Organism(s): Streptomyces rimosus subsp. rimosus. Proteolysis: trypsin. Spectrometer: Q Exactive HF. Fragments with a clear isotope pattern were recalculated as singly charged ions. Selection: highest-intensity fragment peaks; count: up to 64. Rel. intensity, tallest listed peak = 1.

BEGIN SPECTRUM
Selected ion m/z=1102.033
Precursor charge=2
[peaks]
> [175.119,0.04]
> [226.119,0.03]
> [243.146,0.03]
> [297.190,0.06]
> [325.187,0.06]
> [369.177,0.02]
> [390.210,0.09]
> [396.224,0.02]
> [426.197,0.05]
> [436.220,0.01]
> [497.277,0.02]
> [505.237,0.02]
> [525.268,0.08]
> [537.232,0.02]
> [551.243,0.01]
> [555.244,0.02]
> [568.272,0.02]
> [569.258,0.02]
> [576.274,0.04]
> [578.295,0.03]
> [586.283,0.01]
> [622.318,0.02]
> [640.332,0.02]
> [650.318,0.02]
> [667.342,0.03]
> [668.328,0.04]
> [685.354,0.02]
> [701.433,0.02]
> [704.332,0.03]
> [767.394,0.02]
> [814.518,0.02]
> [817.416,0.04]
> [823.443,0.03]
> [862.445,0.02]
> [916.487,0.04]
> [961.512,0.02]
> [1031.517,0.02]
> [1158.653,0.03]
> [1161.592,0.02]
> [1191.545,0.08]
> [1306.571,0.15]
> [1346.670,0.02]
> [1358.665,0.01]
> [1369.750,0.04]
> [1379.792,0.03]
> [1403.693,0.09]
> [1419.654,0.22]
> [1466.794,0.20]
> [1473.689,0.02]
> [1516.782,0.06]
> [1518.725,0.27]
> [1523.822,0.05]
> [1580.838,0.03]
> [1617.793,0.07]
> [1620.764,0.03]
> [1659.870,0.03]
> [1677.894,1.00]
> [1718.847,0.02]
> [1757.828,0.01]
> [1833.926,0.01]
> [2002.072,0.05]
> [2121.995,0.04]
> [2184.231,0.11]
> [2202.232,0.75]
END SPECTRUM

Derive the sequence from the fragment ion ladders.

Precursor m/z = 1102.033, charge = 2+, neutral mass = 2202.051 Da.

y ions in order from the C-terminus, measured from water plus a proton (19.018):
y1 175.119: +156.101 = R
y ion 390.210: +215.091 = a gap that could be N + T, or Q + S
y ion 505.237: +115.027 = D
y ion 576.274: +71.037 = A
y ion 704.332: +128.058 = Q
y ion 817.416: +113.084 = L/I
y ion 916.487: +99.071 = V
y ion 1031.517: +115.030 = D
y ion 1191.545: +160.028 = C(+57.02)
y ion 1306.571: +115.026 = D
y ion 1419.654: +113.083 = L/I
y ion 1518.725: +99.071 = V
y ion 1617.793: +99.068 = V
y ion 1718.847: +101.054 = T
MH+ - last y ion: 484.21 = a gap (residues unknown)

b-ion ladder, read starting at the N-terminus, from a single proton (1.007):
b ion 586.283: +585.276 = a gap (residues unknown)
b ion 685.354: +99.071 = V

Putting the steps together: [484.21]TVVLDC[+57.0215]DVLQAD[215.091]R. This is not a full sequence. Any L could be I.

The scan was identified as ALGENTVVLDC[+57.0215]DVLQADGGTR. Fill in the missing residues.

ALGEN accounts for the 484.21 gap (calc. 484.228).
GGT accounts for the 215.091 gap (calc. 215.091).
Its calculated mass is 2202.059 Da, and the precursor gives 2202.051.

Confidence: 0.99
Matched peaks: 175.119 = y1; 390.210 = y4; 505.237 = y5; 568.272 = b6-H2O; 569.258 = b6-NH3; 576.274 = y6; 586.283 = b6; 667.342 = b7-H2O; 668.328 = b7-NH3; 685.354 = b7; 704.332 = y7; 767.394 = b8-NH3; 817.416 = y8; 916.487 = y9; 1031.517 = y10; 1191.545 = y11; 1306.571 = y12; 1419.654 = y13; 1518.725 = y14; 1617.793 = y15; 1718.847 = y16